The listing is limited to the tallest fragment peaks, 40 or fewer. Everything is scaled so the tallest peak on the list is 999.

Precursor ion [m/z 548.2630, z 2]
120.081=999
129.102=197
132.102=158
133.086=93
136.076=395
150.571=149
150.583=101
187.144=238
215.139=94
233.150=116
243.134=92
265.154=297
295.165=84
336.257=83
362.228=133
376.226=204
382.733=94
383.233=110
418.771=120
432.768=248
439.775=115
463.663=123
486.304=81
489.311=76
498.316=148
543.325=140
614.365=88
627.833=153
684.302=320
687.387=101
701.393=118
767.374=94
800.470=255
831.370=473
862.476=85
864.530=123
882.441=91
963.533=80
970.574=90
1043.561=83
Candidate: KM(ox)SSYAFFV (confidence 90%)
Modifications: oxidation on M2; Molecular formula: C52H74N10O14S; Calculated monoisotopic mass: 1094.5107 Da; Error: +0.7 ppm; Explained intensity: 38%; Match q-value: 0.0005; Neutral mass: 1094.511 Da; Order not fixed by the main ion series: K1-A6, F8-V9
Peak assignments:
120.081=999 (imm F)
129.102=197 (unassigned)
132.102=158 (unassigned)
133.086=93 (unassigned)
136.076=395 (imm Y)
150.571=149 (unassigned)
150.583=101 (unassigned)
187.144=238 (unassigned)
215.139=94 (unassigned)
233.150=116 (unassigned)
243.134=92 (unassigned)
265.154=297 (y2)
295.165=84 (unassigned)
336.257=83 (unassigned)
362.228=133 (unassigned)
376.226=204 (unassigned)
382.733=94 (unassigned)
383.233=110 (unassigned)
418.771=120 (unassigned)
432.768=248 (unassigned)
439.775=115 (unassigned)
463.663=123 (unassigned)
486.304=81 (unassigned)
489.311=76 (unassigned)
498.316=148 (unassigned)
543.325=140 (unassigned)
614.365=88 (unassigned)
627.833=153 (unassigned)
684.302=320 (b6)
687.387=101 (unassigned)
701.393=118 (unassigned)
767.374=94 (b7-CH4SO)
800.470=255 (unassigned)
831.370=473 (b7)
862.476=85 (unassigned)
864.530=123 (unassigned)
882.441=91 (unassigned)
963.533=80 (unassigned)
970.574=90 (unassigned)
1043.561=83 (unassigned)

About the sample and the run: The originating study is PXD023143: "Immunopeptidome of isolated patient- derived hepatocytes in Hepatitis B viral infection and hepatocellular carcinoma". The sample under study is from Homo sapiens. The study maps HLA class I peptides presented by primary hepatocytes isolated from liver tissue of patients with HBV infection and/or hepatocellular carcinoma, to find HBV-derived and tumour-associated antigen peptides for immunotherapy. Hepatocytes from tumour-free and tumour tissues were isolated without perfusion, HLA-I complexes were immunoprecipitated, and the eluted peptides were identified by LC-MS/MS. Conditions of this sample: extract: HLA-I bound peptides (immunoprecipitation). Undigested sample; no protease applied. The fragmentation method was HCD, and the measurements were made on Orbitrap Fusion Lumos.